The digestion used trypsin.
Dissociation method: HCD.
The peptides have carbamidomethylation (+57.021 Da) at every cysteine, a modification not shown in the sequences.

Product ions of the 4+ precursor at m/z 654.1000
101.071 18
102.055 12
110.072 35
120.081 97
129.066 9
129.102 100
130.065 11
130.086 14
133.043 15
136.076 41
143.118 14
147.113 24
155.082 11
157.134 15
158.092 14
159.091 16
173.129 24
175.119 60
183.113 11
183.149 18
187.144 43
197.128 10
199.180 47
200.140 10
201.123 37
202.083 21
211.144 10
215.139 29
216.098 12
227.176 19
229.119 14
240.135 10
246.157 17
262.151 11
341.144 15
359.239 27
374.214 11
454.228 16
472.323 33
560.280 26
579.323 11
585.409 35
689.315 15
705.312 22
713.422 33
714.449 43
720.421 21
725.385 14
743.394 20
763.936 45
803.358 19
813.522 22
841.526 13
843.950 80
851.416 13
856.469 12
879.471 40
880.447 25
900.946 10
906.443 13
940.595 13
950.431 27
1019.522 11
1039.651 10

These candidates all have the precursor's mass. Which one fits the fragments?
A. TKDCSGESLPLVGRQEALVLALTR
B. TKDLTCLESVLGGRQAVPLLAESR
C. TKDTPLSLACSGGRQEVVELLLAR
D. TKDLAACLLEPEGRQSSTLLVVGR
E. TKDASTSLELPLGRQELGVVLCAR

C, which is TKDTPLSLACSGGRQEVVELLLAR. Matched b and y ion counts: 2 for A, 2 for B, 15 for C, 1 for D and 2 for E.

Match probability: 0.90
Assigned peaks: 175.119 (y1+) | 246.157 (y2+) | 359.239 (y3+) | 472.323 (y4+) | 585.409 (y5+) | 714.449 (y6+) | 813.522 (y7+) | 720.421 (y13++) | 763.936 (y14++) | 843.950 (y15++) | 879.471 (y16++) | 743.394 (b7+) | 856.469 (b8+) | 851.416 (b16++) | 900.946 (b17++) | 158.092 (y1-NH3+) | 725.385 (b7-H2O+) | 202.083 (int(SGG)) | 101.071 (Q immonium) | 102.055 (E immonium) | 133.043 (C(cam) immonium)